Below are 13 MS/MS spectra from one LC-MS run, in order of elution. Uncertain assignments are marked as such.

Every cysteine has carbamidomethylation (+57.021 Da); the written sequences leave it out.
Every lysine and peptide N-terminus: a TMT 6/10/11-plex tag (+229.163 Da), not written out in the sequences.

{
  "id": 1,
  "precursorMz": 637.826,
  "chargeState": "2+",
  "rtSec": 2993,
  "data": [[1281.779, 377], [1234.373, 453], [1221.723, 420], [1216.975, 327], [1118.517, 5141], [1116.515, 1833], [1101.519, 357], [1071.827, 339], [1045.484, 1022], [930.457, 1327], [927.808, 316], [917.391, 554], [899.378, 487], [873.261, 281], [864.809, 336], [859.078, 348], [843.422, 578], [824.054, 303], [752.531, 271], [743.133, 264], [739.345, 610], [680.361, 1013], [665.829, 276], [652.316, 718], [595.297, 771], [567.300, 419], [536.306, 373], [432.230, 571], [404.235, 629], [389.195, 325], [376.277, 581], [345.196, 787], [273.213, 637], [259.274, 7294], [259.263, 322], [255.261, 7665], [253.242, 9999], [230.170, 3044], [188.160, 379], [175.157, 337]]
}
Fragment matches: 376.277 y1+ +K; 536.306 y2+ +C; 680.361 y4+ +GS; 843.422 y5+ +Y; 930.457 y6+ +S; 345.196 b1+ +D; 432.230 b2+ +S; 595.297 b3+ +Y; 652.316 b4+ +G; 739.345 b5+ +S; 899.378 b6+ +C; 404.235 a2+; 567.300 a3+; 230.170 intact tag
Call: DSYGSCK (very high)
Bond coverage: 6 of 6

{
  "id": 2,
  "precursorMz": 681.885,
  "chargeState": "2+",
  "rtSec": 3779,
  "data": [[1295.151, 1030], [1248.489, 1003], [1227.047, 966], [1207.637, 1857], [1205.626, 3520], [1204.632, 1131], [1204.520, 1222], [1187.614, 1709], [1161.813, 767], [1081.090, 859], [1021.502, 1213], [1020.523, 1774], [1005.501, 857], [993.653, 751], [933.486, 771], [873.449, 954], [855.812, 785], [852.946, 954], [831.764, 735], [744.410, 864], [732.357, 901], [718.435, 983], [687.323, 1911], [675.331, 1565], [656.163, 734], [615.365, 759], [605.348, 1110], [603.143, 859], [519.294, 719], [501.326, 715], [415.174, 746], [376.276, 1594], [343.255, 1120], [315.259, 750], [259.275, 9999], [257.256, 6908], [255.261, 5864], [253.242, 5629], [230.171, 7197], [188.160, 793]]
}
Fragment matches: 376.276 y1+ +K; 933.486 y6+; 1020.523 y7+ +S; 343.255 b1+ +L; 501.326 b3+ +SA; 615.365 b4+ +N; 744.410 b5+ +E; 873.449 b6+ +E; 315.259 a1+; 230.171 intact tag
Call: LSANEENK (high)
Bond coverage: 7 of 7

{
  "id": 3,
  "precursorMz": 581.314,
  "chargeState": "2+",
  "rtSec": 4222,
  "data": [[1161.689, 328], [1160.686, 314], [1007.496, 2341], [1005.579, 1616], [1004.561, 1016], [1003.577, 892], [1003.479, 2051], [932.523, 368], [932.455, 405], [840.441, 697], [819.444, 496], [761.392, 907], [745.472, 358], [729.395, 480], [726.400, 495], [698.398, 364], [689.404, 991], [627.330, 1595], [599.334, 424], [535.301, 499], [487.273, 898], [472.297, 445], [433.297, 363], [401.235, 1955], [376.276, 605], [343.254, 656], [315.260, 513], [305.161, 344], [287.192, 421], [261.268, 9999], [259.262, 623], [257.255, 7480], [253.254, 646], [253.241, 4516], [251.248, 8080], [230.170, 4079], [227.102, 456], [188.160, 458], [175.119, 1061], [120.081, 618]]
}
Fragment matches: 175.119 y1+ +R; 535.301 y4+ +VNF; 761.392 y6+ +PE; 287.192 b1+ +G; 401.235 b2+ +N; 627.330 b4+ +PE; 726.400 b5+ +V; 840.441 b6+ +N; 305.161 y2-NH3+; 599.334 a4+; 698.398 a5+; 120.081 Imm-F; 230.170 intact tag
Call: GNPEVNFR (high)
Bond coverage: 6 of 7

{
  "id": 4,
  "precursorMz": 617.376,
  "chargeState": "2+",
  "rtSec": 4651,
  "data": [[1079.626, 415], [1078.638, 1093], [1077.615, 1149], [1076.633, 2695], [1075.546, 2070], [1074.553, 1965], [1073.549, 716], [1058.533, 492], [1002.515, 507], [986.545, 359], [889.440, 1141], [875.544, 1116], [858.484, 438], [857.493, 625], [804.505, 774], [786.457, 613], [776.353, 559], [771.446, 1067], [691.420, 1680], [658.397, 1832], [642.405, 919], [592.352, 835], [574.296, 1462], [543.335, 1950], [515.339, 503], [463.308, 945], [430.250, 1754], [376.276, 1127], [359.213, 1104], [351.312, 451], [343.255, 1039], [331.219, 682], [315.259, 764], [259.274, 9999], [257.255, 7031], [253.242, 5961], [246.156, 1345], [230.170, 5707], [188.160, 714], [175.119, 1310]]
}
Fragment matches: 376.276 y1+ +K; 463.308 y2+ +S; 592.352 y3+ +E; 691.420 y4+ +V; 804.505 y5+ +I; 875.544 y6+ +A; 359.213 b1+ +E; 430.250 b2+ +A; 543.335 b3+ +I; 642.405 b4+ +V; 771.446 b5+ +E; 858.484 b6+ +S; 331.219 a1+; 515.339 a3+; 230.170 intact tag
Call: EAIVESK (very high)
Bond coverage: 6 of 6

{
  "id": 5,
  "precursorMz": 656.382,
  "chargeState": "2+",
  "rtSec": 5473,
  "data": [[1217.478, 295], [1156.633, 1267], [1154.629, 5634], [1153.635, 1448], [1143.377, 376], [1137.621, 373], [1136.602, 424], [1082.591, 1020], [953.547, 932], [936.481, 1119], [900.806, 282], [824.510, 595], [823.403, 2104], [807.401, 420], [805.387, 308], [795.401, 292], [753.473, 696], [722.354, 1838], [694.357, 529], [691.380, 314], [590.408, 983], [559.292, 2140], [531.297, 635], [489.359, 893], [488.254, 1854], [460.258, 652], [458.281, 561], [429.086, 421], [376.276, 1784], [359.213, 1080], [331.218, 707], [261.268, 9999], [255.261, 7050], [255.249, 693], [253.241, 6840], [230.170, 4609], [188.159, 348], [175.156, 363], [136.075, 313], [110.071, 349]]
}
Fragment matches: 376.276 y1+ +K; 489.359 y2+ +L; 590.408 y3+ +T; 753.473 y4+ +Y; 824.510 y5+ +A; 953.547 y6+ +E; 359.213 b1+ +E; 488.254 b2+ +E; 559.292 b3+ +A; 722.354 b4+ +Y; 823.403 b5+ +T; 936.481 b6+ +L; 805.387 b5-H2O+; 331.218 a1+; 460.258 a2+; 531.297 a3+; 694.357 a4+; 136.075 Imm-Y; 230.170 intact tag
Call: EEAYTLK (very high)
Bond coverage: 6 of 6

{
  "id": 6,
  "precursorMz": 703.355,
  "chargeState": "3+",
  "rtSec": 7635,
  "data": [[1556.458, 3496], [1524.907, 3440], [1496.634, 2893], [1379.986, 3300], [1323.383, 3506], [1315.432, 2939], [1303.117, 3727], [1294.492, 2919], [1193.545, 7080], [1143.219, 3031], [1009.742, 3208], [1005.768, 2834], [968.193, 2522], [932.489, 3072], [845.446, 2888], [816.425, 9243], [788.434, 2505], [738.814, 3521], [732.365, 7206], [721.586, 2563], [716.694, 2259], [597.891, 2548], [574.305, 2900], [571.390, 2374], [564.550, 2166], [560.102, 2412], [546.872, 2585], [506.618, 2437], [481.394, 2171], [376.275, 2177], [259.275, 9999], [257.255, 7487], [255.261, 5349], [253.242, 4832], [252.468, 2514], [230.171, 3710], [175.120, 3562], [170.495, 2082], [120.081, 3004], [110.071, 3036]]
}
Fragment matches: 175.120 y1+ +R; 732.365 y6+; 845.446 y7+ +L; 932.489 y8+ +S; 1193.545 y10+ +TC; 574.305 b3+ +ESQ; 816.425 b5+ +EL; 788.434 a5+; 230.171 intact tag
Call: ESQELVTCSLSNLNER (high)
Bond coverage: 7 of 15

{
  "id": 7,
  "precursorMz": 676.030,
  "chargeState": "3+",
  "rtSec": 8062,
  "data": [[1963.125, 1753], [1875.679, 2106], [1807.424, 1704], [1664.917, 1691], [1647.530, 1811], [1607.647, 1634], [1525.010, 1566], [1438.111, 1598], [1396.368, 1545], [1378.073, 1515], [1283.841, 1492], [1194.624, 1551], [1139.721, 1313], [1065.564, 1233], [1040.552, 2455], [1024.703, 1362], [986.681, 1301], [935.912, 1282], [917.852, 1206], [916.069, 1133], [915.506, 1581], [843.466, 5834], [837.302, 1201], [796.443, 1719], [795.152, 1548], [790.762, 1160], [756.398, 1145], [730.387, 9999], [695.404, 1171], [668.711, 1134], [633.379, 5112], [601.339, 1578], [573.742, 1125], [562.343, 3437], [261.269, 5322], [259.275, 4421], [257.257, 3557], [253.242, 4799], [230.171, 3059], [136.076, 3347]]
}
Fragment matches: 562.343 y3+ +GEK; 633.379 y4+ +A; 796.443 y5+ +Y; 601.339 b3+ +IEE; 730.387 b4+ +E; 843.466 b5+ +L; 1040.552 b8-H2O+; 136.076 Imm-Y; 230.171 intact tag
Call: IEEELAGSATYAGEK (high)
Bond coverage: 6 of 14

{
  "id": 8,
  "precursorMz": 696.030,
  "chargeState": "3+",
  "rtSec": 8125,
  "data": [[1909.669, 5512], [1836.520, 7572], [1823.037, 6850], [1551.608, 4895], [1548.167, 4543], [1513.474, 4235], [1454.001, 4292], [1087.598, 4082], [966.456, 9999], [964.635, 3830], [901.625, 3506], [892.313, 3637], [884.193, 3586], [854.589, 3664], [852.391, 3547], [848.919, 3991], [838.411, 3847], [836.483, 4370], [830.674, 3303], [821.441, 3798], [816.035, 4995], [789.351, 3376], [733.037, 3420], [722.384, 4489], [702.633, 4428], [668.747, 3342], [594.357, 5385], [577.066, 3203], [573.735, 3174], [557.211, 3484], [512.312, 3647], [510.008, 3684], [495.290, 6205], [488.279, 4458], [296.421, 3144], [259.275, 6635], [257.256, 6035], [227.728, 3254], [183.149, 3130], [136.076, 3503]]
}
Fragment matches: 488.279 y4+; 722.384 y6+ +YA; 966.456 y8+ +ED; 495.290 b2+ +HQ; 594.357 b3+ +V; 836.483 b5+ +LE; 136.076 Imm-Y
Call: HQVLENAVEDYADVVR (high)
Bond coverage: 6 of 15

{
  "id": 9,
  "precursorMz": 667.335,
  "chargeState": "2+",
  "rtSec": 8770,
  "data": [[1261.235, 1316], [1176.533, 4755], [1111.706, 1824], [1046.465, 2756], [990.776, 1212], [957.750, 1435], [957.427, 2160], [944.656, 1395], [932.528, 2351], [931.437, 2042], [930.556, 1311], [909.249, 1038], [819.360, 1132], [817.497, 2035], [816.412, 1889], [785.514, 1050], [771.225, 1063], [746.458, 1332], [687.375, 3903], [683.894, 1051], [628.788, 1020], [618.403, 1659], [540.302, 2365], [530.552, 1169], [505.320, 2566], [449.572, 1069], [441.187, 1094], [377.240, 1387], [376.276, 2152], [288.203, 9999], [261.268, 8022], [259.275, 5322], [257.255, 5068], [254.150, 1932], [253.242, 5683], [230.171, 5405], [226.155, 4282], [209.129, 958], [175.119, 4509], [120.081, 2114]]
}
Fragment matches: 175.119 y1+ +R; 288.203 y2+ +I; 957.427 y7+; 377.240 b1+ +F; 540.302 b2+ +Y; 687.375 b3+ +F; 816.412 b4+ +E; 931.437 b5+ +D; 1046.465 b6+ +D; 120.081 Imm-F; 230.171 intact tag
Call: FYFEDDIR (very high)
Bond coverage: 7 of 7

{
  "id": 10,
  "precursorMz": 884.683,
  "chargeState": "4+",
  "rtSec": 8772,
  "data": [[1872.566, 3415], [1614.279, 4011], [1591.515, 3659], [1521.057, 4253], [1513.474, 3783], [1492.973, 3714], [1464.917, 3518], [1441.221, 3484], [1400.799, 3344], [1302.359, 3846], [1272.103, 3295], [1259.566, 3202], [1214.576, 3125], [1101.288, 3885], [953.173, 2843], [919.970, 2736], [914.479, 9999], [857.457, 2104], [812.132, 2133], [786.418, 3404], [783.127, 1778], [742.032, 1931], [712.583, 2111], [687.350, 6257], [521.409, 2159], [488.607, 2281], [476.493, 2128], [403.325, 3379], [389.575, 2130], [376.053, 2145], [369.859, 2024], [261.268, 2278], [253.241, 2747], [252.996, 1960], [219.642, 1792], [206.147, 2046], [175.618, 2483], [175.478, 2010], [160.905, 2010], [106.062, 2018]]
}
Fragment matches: 1214.576 y21++; 687.350 b5+; 786.418 b6+ +V; 857.457 b7+ +A; 914.479 b8+ +G
Call: GLDGDVAGPPPAEPEGLDYSRPWHGDFVEAR (low)

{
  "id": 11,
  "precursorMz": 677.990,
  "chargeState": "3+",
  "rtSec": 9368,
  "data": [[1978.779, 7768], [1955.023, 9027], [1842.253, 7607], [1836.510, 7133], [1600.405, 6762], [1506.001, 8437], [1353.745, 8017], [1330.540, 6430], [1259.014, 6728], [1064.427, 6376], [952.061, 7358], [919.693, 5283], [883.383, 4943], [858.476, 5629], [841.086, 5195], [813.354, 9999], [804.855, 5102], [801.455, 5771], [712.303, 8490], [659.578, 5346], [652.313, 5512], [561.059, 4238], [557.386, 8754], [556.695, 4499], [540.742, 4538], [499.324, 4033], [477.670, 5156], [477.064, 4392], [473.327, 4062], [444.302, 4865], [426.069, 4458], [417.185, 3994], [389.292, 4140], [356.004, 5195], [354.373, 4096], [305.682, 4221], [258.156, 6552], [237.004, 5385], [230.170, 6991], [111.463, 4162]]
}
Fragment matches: 712.303 y5+; 813.354 y6+ +T; 444.302 b2+ +LT; 557.386 b3+ +L; 801.455 b5+ +ED; 858.476 b6+ +G; 258.156 y2-H2O+; 230.170 intact tag
Call: LTLEDGTEMTCEFTR (high)
Bond coverage: 6 of 14

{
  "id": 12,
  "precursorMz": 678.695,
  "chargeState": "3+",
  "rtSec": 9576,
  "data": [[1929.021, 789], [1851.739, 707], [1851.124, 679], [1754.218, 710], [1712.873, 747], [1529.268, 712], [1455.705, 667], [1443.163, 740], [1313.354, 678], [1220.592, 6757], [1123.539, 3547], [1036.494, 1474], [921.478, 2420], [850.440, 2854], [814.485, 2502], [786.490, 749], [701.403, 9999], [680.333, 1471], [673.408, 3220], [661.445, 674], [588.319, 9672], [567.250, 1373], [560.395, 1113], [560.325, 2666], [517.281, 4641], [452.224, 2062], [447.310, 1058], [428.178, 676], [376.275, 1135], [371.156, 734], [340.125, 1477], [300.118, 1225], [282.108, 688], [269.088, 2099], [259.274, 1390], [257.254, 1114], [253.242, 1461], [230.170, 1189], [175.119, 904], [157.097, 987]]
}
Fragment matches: 175.119 y1+ +R; 452.224 y3+ +NY; 567.250 y4+ +D; 680.333 y5+ +L; 850.440 y7+ +GI; 921.478 y8+ +A; 1123.539 y10+ +SD; 1220.592 y11+ +P; 517.281 b3+ +TGE; 588.319 b4+ +A; 701.403 b5+ +L; 814.485 b6+ +I; 560.325 a4+; 673.408 a5+; 786.490 a6+; 282.108 internal-PSD-H2O; 300.118 internal-PSD; 371.156 internal-PSDA; 428.178 internal-PSDAG; 230.170 intact tag
Call: TGEALIPSDAGILDNYR (very high)
Bond coverage: 11 of 16

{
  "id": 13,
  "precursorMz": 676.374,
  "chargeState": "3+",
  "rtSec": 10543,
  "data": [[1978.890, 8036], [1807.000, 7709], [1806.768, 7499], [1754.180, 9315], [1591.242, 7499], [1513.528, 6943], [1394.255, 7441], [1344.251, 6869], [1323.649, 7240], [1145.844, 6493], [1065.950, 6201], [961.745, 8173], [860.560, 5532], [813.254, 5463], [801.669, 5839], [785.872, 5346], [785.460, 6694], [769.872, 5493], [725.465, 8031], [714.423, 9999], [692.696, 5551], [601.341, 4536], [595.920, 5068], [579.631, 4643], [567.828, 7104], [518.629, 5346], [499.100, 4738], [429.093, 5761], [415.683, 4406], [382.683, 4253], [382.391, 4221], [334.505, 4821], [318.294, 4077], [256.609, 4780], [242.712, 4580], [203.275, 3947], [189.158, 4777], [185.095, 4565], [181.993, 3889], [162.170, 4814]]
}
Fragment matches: 725.465 y7+; 601.341 b3+ +EIE; 714.423 b4+ +I; 785.460 b5+ +A
Call: EIEIAEQEMPGVIALR (high)
Bond coverage: 4 of 15

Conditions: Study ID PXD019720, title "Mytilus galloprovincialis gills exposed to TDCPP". Derived from Mytilus galloprovincialis. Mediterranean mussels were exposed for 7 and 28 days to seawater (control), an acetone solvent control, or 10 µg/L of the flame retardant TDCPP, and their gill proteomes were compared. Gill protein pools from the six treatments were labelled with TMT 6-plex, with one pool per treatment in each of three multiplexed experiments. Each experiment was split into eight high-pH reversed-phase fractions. Experimental condition: run type: fraction series; material: gills; mixed conditions: control, solvent control (acetone) and TDCPP 10 µg/L at 7 and 28 days; extract: high pH reversed-phase peptide fraction; fraction: fraction 3. Proteolysis: trypsin. Mass spectrometer used: LTQ Orbitrap Elite.